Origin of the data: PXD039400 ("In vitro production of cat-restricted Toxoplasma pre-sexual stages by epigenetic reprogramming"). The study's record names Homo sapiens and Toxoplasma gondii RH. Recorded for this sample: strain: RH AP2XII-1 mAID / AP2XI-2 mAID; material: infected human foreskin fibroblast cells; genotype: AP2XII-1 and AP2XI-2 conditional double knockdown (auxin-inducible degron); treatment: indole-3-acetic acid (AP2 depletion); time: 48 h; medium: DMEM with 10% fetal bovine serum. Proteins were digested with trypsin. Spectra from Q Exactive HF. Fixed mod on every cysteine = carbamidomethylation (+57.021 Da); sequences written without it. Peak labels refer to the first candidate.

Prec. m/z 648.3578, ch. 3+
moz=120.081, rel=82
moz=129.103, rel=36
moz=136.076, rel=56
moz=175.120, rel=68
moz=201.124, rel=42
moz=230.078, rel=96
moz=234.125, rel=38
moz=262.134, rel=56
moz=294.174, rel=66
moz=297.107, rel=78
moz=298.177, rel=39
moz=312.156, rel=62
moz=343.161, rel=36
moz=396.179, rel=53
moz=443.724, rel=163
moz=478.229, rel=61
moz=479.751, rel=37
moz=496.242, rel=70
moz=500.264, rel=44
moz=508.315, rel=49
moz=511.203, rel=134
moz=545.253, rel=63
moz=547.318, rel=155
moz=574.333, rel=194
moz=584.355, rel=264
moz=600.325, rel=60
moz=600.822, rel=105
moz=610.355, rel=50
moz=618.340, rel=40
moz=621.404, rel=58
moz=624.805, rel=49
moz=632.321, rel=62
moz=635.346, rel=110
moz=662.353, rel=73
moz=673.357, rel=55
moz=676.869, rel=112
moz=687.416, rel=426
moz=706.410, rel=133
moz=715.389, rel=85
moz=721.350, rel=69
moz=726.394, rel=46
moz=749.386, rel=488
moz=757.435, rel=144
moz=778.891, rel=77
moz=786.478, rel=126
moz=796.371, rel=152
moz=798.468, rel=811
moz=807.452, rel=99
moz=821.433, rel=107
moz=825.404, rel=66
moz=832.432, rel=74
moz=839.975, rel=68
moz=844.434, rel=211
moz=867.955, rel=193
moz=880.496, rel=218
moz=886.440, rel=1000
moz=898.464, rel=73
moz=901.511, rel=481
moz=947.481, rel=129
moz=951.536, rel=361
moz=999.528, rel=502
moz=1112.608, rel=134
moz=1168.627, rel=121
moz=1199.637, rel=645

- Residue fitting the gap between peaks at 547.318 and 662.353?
  They sit 115.035 apart, and that matches aspartate (D) (residue mass 115.027).

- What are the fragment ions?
  y1 +R = 175.120, y5 = 547.318, y6 +D = 662.353, y7 +S = 749.386, y8 +H = 886.440, y8^2 = 443.724, y9 +L = 999.528, y9^2 = 500.264, y10 +L = 1112.608, y11 +S = 1199.637, y11^2 = 600.325, y13^2 +LV = 706.410, y15^2 +TT = 807.452, b3-H2O = 312.156, b7-H2O = 726.394

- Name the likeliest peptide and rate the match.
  {"ETVTTLVSLLHSDTALSR": "very high"}
Further peaks fit a co-eluting peptide: DNIACVILTFK (2+), giving b2 = 230.078, b3 = 343.161, y4 = 508.315, y5 = 621.404, y7 = 880.496, y8 = 951.536